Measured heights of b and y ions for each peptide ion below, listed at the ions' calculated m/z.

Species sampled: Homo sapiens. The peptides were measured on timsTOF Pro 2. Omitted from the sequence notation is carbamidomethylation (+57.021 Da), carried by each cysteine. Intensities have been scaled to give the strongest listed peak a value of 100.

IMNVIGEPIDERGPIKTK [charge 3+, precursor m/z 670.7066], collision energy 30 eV
245.132[26%] "b2"
359.175[32%] "b3"
376.255[8%] "y3"
458.243[29%] "b4"
464.782[8%] "y8^2+"
522.296[12%] "y9^2+"
571.327[18%] "b5"
586.392[7%] "y5"
627.364[28%] "y11^2+"
628.349[3%] "b6"
643.414[10%] "y6"
691.886[32%] "y12^2+"
720.396[100%] "y13^2+"
757.391[4%] "b7"
776.938[63%] "y14^2+"
799.515[8%] "y7"
826.473[41%] "y15^2+"
883.494[88%] "y16^2+"
928.557[13%] "y8"
932.503[9%] "b17^2+"
949.014[39%] "y17^2+"
967.528[3%] "b9"
1043.584[7%] "y9"
1082.555[7%] "b10"
1156.668[4%] "y10"
1253.721[10%] "y11"

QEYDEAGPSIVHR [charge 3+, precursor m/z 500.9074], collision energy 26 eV
312.178[32%] "y2"
354.711[24%] "y6^2+"
383.222[14%] "y7^2+"
411.246[62%] "y3"
418.741[5%] "y8^2+"
483.262[6%] "y9^2+"
524.330[25%] "y4"
540.775[9%] "y10^2+"
611.362[100%] "y5"
622.307[3%] "y11^2+"
663.802[7%] "b12^2+"
686.828[9%] "y12^2+"
708.415[43%] "y6"
736.278[4%] "b6"
765.437[54%] "y7"
793.300[6%] "b7"
836.474[1%] "y8"
965.516[3%] "y9"
977.385[2%] "b9"
1080.543[1%] "y10"
1090.469[4%] "b10"
1189.537[2%] "b11"

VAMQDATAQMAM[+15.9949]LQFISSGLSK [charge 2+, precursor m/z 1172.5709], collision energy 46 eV
404.250[100%] "y4"
545.239[56%] "b5"
578.314[92%] "y6"
788.361[26%] "b8"
838.467[44%] "y8"
1378.616[12%] "b13"
1556.781[15%] "y14"

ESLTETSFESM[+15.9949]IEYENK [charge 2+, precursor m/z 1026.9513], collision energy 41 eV
261.156[100%] "y2"
390.198[29%] "y3"
553.262[61%] "y4"
560.256[51%] "b5"
661.304[21%] "b6"
682.304[44%] "y5"
795.388[33%] "y6"
895.404[80%] "b8"
1029.456[51%] "y8"
1305.567[65%] "y10"
1392.599[21%] "y11"
1500.641[27%] "b13"

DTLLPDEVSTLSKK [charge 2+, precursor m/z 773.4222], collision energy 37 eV
330.166[46%] "b3"
362.240[13%] "y3"
443.250[23%] "b4"
475.324[11%] "y4"
540.303[4%] "b5"
576.372[22%] "y5"
663.404[15%] "y6"
762.472[28%] "y7"
883.441[8%] "b8"
891.515[13%] "y8"
970.473[23%] "b9"
1006.542[21%] "y9"
1103.594[100%] "y10"
1216.678[8%] "y11"

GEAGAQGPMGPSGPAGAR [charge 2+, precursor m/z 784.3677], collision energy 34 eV
258.108[42%] "b3"
303.178[26%] "y3"
315.130[48%] "b4"
374.215[25%] "y4"
514.226[84%] "b6"
528.289[55%] "y6"
571.247[22%] "b7"
615.321[12%] "y7"
712.374[82%] "y8"
769.395[100%] "y9"
799.340[32%] "b9"
856.362[35%] "b10"
900.436[35%] "y10"
997.488[56%] "y11"
1040.447[37%] "b12"
1054.510[71%] "y12"
1097.468[37%] "b13"
1182.568[48%] "y13"
1253.606[52%] "y14"
1265.558[50%] "b15"

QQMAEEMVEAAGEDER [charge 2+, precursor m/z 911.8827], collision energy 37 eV
257.124[33%] "b2"
388.165[48%] "b3"
419.188[26%] "y3"
459.202[52%] "b4"
548.231[24%] "y4"
588.245[24%] "b5"
605.253[42%] "y5"
676.290[36%] "y6"
717.287[31%] "b6"
747.327[100%] "y7"
848.328[33%] "b7"
876.369[50%] "y8"
947.396[42%] "b8"
975.438[20%] "y9"
1076.439[33%] "b9"
1106.478[44%] "y10"
1147.476[34%] "b10"
1218.513[14%] "b11"
1235.521[9%] "y11"
1364.563[34%] "y12"
1435.601[29%] "y13"
1566.641[17%] "y14"
1648.646[18%] "b15"

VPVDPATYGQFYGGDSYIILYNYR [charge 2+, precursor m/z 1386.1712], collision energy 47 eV
338.182[65%] "y2"
452.225[39%] "y3"
680.361[100%] "b7"
728.373[100%] "y5"
841.457[79%] "y6"
843.425[88%] "b8"
900.446[67%] "b9"
954.541[23%] "y7"
1596.769[49%] "y13"

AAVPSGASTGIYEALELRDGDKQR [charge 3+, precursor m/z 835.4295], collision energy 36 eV
242.150[47%] "b3"
339.203[14%] "b4"
426.235[27%] "b5"
431.272[24%] "y3"
554.293[9%] "b7"
603.321[15%] "y5"
641.325[37%] "b8"
650.852[41%] "y11^2+"
715.373[34%] "y12^2+"
796.905[14%] "y13^2+"
799.394[47%] "b10"
881.958[14%] "y15^2+"
932.482[33%] "y16^2+"
975.998[39%] "y17^2+"
1011.516[31%] "y18^2+"
1040.027[40%] "y19^2+"
1083.543[55%] "y20^2+"
1132.069[100%] "y21^2+"
1300.697[6%] "y11"

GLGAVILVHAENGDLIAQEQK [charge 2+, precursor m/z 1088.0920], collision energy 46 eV
398.240[39%] "b5"
404.214[21%] "y3"
511.324[21%] "b6"
532.273[100%] "y4"
603.310[40%] "y5"
624.408[10%] "b7"
723.476[33%] "b8"
829.478[58%] "y7"
860.535[41%] "b9"
931.572[53%] "b10"
1001.526[46%] "y9"
1060.615[46%] "b11"
1174.658[53%] "b12"
1452.708[50%] "y13"

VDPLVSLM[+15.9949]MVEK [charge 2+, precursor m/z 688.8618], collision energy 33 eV
276.155[56%] "y2"
312.155[48%] "b3"
375.224[35%] "y3"
425.239[74%] "b4"
524.308[100%] "b5"
611.340[62%] "b6"
653.300[56%] "y5"
724.424[56%] "b7"
766.384[40%] "y6"
853.416[100%] "y7"
952.484[76%] "y8"
1065.568[11%] "y9"
1162.621[52%] "y10"
1230.611[28%] "b11"
1277.648[26%] "y11"